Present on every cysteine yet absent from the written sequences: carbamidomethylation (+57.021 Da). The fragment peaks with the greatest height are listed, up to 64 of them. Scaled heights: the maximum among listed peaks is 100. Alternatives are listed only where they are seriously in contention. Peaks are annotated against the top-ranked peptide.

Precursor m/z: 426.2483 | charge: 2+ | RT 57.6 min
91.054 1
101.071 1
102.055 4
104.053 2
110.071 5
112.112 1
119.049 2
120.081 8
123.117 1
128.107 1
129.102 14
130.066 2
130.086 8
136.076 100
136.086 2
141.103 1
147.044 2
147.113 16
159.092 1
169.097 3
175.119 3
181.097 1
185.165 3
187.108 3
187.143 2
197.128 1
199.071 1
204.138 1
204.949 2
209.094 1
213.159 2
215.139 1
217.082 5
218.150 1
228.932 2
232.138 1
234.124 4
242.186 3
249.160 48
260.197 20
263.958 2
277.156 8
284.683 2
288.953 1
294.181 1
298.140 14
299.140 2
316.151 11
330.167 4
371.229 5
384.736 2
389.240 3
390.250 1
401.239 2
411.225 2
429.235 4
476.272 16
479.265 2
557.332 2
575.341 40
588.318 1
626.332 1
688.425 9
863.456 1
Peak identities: 147.113 y1+ +K, 260.197 y2+ +L, 389.240 y3+ +E, 476.272 y4+ +S, 575.341 y5+ +V, 688.425 y6+ +I, 277.156 b2+ +YI, 129.102 y1-H2O+, 130.086 y1-NH3+, 242.186 y2-H2O+, 371.229 y3-H2O+, 557.332 y5-H2O+, 249.160 a2+, 169.097 int. VS-H2O, 185.165 int. IV-CO, 187.108 int. VS, 199.071 int. SE-H2O, 213.159 int. IV, 217.082 int. SE, 298.140 int. VSE-H2O, 316.151 int. VSE, 330.167 int. SEL, 429.235 int. IVSE, 102.055 immonium E, 136.076 immonium Y
Likeliest peptide: YIVSELK - confident, 99%
Molecular formula: C40H66N8O12 | Matched intensity: 82% | Protein match: Alanine--tRNA ligase, cytoplasmic (P21894) | Protein positions: 860-866 | Species: Bombyx mori | Observed mass: 850.482 Da | Order taken from the database: none

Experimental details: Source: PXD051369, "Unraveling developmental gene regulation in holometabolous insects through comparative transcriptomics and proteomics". Origin (species): Bombyx mori. Experimental condition: material: whole animal; time: egg, freshly laid (white); stage: egg. Digestion: trypsin. Instrument: Orbitrap Exploris 480 (fragmentation by HCD).